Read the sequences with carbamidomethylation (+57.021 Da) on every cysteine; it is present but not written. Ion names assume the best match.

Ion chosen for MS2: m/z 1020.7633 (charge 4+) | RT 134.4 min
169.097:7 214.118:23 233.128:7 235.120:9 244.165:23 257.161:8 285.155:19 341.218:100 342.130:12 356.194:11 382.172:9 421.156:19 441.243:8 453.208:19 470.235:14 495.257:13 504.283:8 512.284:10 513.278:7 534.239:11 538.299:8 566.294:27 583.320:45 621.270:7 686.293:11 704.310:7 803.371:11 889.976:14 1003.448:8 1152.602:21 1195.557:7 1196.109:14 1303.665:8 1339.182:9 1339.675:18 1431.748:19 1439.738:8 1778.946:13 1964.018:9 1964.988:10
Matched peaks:
169.10  internal AP
214.12  b_3
235.12  internal PH
244.17  y_2
257.16  a_4
285.16  b_4
341.22  y_3
342.13  internal PED
356.19  b_5
421.16  internal PYC
453.21  b_6-NH3
470.24  b_6
504.28  y_4
534.24  internal IPYC
566.29  b_7-NH3
583.32  b_7
621.27  internal PYCLS
889.98  y_15++
1152.60  y_20++
1196.11  y_21++
1303.67  y_23++
1339.18  y_24++
1339.68  y_24++ isotope
1431.75  y_12
1778.95  y_15
Top hit: AAAAANIPYCLSTVASQSPEDLAPHIGPQAWFQLYPPK
Estimated probability: 0.90
PTMs: only the fixed ones
Elemental formula: C187H279N47O54S
Matched intensity: 78%
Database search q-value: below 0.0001
Protein match: FMN-dependent alpha-hydroxy acid dehydrogenase family protein (SPO1172, Q5LU86)
Taxon: Ruegeria pomeroyi
Measured neutral mass: 4079.024 Da

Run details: Species listed for the study: Alteromonas macleodii and Ruegeria pomeroyi DSS-3. Experimental condition: strain: DSS-3; material: cells; medium: acetate. The protein sample was treated with trypsin for digestion. Spectra from Orbitrap Fusion.